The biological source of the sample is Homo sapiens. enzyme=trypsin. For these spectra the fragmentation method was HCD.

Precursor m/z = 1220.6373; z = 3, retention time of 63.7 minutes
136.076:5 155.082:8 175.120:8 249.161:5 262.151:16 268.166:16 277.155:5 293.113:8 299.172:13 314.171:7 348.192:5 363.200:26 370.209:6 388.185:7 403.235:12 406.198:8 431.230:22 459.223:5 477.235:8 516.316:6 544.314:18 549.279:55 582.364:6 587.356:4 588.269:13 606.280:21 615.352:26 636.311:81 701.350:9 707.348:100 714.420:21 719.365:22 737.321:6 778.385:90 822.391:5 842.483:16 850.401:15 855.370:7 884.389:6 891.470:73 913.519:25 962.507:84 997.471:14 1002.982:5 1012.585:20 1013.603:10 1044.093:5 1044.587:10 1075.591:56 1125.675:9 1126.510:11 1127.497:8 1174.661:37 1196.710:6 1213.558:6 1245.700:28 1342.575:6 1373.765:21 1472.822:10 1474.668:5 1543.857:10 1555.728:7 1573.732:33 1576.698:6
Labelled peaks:
175.120,y1
262.151,y2
363.200,y3
549.279,y4
636.311,y5
707.348,y6
778.385,y7
891.470,y8
962.507,y9
1075.591,y10
1174.661,y11
1245.700,y12
1373.765,y13
1472.822,y14
1543.857,y15
1044.093,y20++
293.113,b2
406.198,b3
477.235,b4
606.280,b5
719.365,b6
850.401,b7
997.471,b8
1126.510,b9
1213.558,b10
1474.668,b12
1573.732,b13
388.185,b3-H2O
459.223,b4-H2O
588.269,b5-H2O
701.350,b6-H2O
1555.728,b13-H2O
155.082,int(PG)
249.161,int(YL-CO)
268.166,int(PGL)
277.155,int(YL)
299.172,int(AVQ)
314.171,int(LAE)
348.192,int(YLA)
370.209,int(AVQA)
431.230,int(PGLY)
544.314,int(PGLYI)
615.352,int(PGLYIA)
136.076,Y immonium
1044.587,y20++ 13C
Best hit: EYLAEIMFESFNVPGLYIAVQAVLALAASWTSR
Reliability: very high, 99%
Mods: none
Molecular formula: C171H259N39O48S
Theoretical neutral mass: 3658.8745 Da
Precursor mass error: +4.2 ppm
Share of listed intensity explained: 85%
Bond coverage: 26 of 32
Observed mass: 3658.890 Da